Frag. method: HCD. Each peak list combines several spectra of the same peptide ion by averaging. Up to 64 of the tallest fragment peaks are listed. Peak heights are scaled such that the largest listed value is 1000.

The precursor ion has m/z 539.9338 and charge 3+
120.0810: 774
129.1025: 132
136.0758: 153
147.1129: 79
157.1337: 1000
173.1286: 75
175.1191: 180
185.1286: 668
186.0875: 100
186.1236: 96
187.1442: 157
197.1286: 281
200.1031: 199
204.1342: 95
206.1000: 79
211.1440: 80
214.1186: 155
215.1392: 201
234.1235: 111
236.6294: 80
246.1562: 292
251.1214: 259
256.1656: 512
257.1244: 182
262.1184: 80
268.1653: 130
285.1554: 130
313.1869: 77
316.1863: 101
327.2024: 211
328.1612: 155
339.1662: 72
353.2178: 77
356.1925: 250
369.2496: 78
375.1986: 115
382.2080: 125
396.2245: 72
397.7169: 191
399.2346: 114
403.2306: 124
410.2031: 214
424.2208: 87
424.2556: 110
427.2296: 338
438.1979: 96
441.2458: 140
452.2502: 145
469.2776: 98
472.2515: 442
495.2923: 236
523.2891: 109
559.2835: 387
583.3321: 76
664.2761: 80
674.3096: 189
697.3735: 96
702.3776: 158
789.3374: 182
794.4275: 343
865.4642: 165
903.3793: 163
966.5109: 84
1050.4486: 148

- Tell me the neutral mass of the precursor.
  The calculation (m/z − 1.00728) × 3 returns 1616.780 Da.

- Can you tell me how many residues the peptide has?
  15 residues in total.

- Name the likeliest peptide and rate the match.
  AIAIAQFNDDSPEAR
Match confidence: very strong, 99%
Next best: -

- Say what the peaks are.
  157.1337: a2
120.0810: F immonium
185.1286: b2
256.1656: b3
472.2515: y4
559.2835: y5
246.1562: y2
200.1031: int AQ
674.3096: y6
789.3374: y7
175.1191: y1
903.3793: y8
1050.4486: y9
375.1986: y3
234.1235: int FN-CO
262.1184: int FN
236.6294: y4^2+
369.2496: b4
313.1869: int IAQ

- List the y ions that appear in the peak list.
  y1, y2, y3, y4, y5, y6, y7, y8 and y9.

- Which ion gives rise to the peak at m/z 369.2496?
  The identity of the m/z 369.2496 peak is b4: the first 4 residues (AIAI), charge 1+.